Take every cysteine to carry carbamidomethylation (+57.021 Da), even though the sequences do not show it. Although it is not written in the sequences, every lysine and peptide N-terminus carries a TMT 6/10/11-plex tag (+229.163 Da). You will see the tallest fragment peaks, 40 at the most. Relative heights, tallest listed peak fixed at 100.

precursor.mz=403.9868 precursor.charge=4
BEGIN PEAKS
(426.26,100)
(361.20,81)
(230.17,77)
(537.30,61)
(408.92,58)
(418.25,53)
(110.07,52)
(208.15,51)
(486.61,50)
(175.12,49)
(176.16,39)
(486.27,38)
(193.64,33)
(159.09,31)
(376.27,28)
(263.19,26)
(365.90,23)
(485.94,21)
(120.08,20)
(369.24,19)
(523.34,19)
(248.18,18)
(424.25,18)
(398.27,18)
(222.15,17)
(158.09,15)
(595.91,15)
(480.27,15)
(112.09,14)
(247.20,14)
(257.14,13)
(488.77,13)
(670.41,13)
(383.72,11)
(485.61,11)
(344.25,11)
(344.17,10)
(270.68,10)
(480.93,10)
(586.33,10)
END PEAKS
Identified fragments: y1 +R = 175.12, y2 +W = 361.20, y4²⁺ +KE = 424.25, y5²⁺ +E = 488.77, y6²⁺ +P = 537.30, b1²⁺ +R = 193.64, b2²⁺ +G = 222.15, b3²⁺ +P = 270.68, b5²⁺ +PE = 383.72, b7³⁺ +KE = 418.25, y1-NH3 = 158.09, y2-NH3 = 344.17, b2-NH3 = 426.26, imm(R-NH3) = 112.09, imm(W) = 159.09, intact tag = 230.17
Call: RGPPEKEWR
Confidence in the match: 99%
Precursor mass error: -4.3 ppm
Bonds covered: 7 of 8
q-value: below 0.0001
Protein's organism: Mus musculus
Precursor neutral mass: 1611.918 Da
Order not fixed by the main ion series: K6-E7

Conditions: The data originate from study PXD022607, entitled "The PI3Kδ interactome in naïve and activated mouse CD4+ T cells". The sample originates from Mus musculus. The proteins underwent trypsin digestion. Run on Q Exactive Plus, fragmented with HCD.